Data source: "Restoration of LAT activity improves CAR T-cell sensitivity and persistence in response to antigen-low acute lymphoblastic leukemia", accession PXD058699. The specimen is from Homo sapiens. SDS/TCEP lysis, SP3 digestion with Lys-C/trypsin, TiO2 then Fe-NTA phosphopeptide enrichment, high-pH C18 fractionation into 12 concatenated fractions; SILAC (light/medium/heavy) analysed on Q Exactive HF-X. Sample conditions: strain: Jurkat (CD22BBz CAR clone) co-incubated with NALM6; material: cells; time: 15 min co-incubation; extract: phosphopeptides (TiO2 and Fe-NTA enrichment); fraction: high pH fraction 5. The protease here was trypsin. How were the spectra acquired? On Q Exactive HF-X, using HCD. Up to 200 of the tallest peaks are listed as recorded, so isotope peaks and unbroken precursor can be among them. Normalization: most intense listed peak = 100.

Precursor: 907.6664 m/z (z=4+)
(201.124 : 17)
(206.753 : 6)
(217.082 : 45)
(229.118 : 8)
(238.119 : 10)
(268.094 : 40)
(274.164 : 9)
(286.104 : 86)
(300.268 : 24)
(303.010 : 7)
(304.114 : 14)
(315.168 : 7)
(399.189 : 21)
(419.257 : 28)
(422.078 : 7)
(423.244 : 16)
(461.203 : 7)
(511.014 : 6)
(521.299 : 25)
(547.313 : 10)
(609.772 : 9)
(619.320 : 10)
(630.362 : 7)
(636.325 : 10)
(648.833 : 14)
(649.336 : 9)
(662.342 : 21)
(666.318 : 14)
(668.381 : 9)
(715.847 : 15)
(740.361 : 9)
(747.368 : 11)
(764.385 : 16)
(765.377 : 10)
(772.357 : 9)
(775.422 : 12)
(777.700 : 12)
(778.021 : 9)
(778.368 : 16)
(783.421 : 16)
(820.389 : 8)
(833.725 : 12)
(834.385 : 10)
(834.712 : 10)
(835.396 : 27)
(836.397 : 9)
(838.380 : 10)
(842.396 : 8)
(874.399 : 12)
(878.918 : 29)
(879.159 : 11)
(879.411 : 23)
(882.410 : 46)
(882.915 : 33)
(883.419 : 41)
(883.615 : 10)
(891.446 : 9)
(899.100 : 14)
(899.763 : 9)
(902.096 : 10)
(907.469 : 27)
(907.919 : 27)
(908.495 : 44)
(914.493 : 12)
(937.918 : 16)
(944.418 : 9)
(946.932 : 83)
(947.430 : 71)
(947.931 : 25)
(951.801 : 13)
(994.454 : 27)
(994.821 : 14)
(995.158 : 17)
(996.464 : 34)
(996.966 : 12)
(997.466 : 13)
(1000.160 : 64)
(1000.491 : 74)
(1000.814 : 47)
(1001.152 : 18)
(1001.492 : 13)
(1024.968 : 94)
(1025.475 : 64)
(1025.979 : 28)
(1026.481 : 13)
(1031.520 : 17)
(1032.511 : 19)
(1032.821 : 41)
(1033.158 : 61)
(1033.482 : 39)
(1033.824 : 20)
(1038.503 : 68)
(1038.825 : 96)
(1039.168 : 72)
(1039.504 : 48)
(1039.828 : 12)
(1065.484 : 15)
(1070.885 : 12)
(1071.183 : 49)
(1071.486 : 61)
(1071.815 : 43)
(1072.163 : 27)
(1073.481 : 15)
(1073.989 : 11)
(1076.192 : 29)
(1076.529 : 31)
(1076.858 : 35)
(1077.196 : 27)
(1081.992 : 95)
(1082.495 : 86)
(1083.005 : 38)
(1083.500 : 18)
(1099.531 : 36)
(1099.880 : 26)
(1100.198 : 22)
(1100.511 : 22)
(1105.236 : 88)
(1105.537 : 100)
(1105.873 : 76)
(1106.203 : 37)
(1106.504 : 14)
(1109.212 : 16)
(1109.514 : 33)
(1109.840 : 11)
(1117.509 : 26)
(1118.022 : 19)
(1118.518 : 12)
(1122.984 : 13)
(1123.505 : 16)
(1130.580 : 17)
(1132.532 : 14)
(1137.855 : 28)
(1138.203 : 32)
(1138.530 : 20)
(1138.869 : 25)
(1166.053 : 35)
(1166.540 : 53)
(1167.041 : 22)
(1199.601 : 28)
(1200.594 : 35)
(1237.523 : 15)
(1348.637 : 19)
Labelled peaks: 521.299: y5 | 636.325: y6 +D | 764.385: y7 +Q | 994.454: y9 +DD | 1237.523: y11 +QD | 882.410: y16^2 | 946.932: y17^2 +E | 996.464: y18^2 +V | 1024.968: y19^2 +G | 1081.992: y20^2 +N | 1117.509: y21^2 +A | 1166.053: y22^2 +P | 777.700: y22^3 | 1348.637: y25^2 +VVS(ph) | 1032.821: y28^3 +FRP | 1137.855: y31^3 +SLD | 878.918: y32^4 +T | 217.082: b2 +DT | 304.114: b3 +S | 835.396: b7 | 1031.520: b9 +PV | 1130.580: b10 +V | 1065.484: b29^3 | 1123.505: b31^3 +SS | 747.368: y7-NH3 | 937.918: y17-H2O^2 | 1073.481: y20-NH3^2 | 286.104: b3-H2O | 399.189: b4-H2O | 1199.601: b11-H3PO4 | 648.833: b12-H3PO4^2 | 649.336: b12-H3PO4^2 M+1 | 836.397: b7 M+1 | 882.915: y16^2 M+1 | 883.419: y16^2 M+2 | 947.430: y17^2 M+1 | 947.931: y17^2 M+2 | 996.966: y18^2 M+1 | 997.466: y18^2 M+2 | 1025.475: y19^2 M+1 | 1025.979: y19^2 M+2 | 1026.481: y19^2 M+3 | 1033.158: y28^3 M+1 | 1073.989: y20-NH3^2 M+1 | 1082.495: y20^2 M+1 | 1083.005: y20^2 M+2 | 1083.500: y20^2 M+3
First choice: DTSLDFRPVVS(ph)PANGVEGVRVDQDDDQDSSSLK
Confidence: secure, 99%
PTMs: phosphorylation on S11
Intensity explained: 40%
Cleavages seen: 22 of 32
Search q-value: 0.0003
Source protein: RING finger protein 214 (RNF214, Q8ND24)
Location: 166-198
Protein's organism: Homo sapiens
Neutral mass: 3626.636 Da
Residues whose order the peaks leave open: L4-D5, F6-R7, G18-D22, Q23-D24, L32-K33